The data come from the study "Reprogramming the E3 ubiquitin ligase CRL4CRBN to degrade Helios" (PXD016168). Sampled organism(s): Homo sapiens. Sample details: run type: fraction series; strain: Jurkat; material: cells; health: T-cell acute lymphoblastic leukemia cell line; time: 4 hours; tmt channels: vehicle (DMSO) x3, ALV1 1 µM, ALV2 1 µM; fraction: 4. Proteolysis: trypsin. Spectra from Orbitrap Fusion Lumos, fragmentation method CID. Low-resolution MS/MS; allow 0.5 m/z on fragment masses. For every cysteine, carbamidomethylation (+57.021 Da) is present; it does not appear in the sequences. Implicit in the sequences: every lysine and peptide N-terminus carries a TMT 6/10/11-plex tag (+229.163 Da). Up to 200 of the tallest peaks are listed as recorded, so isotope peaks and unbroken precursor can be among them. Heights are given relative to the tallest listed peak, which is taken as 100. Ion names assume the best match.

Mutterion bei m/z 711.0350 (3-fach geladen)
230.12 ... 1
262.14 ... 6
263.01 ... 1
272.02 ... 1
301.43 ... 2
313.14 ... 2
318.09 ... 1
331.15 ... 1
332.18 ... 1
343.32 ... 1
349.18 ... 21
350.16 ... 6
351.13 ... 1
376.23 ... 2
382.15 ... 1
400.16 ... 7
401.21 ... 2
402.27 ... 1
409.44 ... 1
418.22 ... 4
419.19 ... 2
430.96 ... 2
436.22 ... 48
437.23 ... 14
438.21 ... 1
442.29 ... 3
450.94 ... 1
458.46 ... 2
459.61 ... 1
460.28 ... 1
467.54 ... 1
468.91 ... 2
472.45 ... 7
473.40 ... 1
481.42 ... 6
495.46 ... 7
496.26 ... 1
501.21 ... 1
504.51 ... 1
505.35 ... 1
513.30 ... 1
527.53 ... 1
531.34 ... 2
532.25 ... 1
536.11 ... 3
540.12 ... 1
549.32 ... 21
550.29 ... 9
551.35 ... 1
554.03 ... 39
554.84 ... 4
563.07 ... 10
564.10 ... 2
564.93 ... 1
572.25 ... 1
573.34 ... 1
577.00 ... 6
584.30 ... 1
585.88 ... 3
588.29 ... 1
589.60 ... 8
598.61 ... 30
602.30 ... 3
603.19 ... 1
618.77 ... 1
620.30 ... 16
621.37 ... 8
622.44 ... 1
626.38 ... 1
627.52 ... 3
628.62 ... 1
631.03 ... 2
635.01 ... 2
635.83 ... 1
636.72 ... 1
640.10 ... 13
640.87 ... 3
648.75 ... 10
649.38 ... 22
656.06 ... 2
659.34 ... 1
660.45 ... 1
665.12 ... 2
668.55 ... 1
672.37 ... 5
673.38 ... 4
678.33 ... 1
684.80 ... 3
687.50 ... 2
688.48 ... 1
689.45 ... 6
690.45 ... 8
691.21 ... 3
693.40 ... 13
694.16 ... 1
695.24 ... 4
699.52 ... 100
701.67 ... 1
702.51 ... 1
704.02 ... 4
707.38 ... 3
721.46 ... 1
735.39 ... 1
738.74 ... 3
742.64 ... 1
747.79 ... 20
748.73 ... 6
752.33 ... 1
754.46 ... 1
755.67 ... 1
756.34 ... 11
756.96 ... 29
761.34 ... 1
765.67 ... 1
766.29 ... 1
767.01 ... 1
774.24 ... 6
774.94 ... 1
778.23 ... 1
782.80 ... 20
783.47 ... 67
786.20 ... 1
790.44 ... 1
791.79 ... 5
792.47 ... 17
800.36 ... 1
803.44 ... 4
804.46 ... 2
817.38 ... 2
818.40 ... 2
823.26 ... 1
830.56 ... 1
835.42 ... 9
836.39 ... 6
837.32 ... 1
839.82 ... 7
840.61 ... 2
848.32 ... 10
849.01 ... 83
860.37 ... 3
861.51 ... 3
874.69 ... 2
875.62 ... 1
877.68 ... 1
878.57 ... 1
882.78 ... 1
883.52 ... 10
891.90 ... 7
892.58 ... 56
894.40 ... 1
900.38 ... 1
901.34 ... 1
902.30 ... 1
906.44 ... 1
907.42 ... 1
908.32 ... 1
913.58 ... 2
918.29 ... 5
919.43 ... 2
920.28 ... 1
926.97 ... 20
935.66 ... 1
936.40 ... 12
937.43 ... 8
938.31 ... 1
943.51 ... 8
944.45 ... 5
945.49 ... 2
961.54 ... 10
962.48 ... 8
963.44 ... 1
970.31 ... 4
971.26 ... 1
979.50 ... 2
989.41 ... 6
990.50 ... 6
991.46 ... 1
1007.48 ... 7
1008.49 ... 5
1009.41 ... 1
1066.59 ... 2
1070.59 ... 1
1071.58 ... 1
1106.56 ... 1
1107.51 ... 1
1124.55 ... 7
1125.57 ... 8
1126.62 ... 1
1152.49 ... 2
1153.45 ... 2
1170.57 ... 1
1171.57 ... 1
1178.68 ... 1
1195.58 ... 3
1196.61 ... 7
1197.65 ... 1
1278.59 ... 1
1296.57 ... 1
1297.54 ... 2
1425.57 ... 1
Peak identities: 262.14 y(2) +SR; 349.18 y(3) +S; 436.22 y(4) +S; 549.32 y(5) +L; 620.30 y(6) +A; 707.38 y(7) +S; 835.42 y(8) +Q; 936.40 y(9) +T; 468.91 y(9)^2; 1007.48 y(10) +A; 585.88 y(11)^2 +Y; 442.29 b(2) +LV; 672.37 b(4) +TE; 803.44 b(5) +M; 961.54 b(7) +GT; 1124.55 b(8) +Y; 563.07 b(8)^2; 1195.58 b(9) +A; 598.61 b(9)^2; 648.75 b(10)^2 +T; 756.34 b(12)^2 +QS; 848.32 b(14)^2 +AL; 602.30 y(6)-18; 689.45 y(7)-18; 818.40 y(8)-17; 943.51 b(7)-18; 640.10 b(10)-18^2; 926.97 b(16)-18^2 or b(16)-17^2; 350.16 y(3)+i; 437.23 y(4)+i; 550.29 y(5)+i; 603.19 y(6)-18+i; 621.37 y(6)+i; 804.46 b(5)+i; 937.43 y(9)+i; 944.45 b(7)-18+i; 1008.49 y(10)+i
Interpretation: LVTEMGTYATQSALSSSR (prob. 99%)
Modified residues: only the fixed ones; Matched intensity: 32%; Bond coverage: 13 of 17; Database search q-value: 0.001; Precursor neutral mass: 2130.083 Da; Order not shown by the fragments: L1-V2, T3-E4, G6-T7, S17-R18